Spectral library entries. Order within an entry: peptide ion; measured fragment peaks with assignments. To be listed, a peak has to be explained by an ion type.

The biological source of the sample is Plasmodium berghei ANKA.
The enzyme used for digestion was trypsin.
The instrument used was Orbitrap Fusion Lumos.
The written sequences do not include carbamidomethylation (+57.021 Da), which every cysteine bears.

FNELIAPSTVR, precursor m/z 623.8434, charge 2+
120.081 ... 41 <imm(F)>
175.119 ... 10 <y1>
244.094 ... 13 <internal-NE>
245.093 ... 21 <b2-NH3>
262.119 ... 44 <b2>
357.178 ... 11 <internal-NEL>
374.136 ... 8 <b3-NH3>
391.162 ... 44 <b3>
487.219 ... 12 <b4-NH3>
504.247 ... 17 <b4>
559.322 ... 49 <y5>
630.359 ... 100 <y6>
743.444 ... 93 <y7>
856.527 ... 37 <y8>
985.570 ... 34 <y9>
Conf.: confident, 99%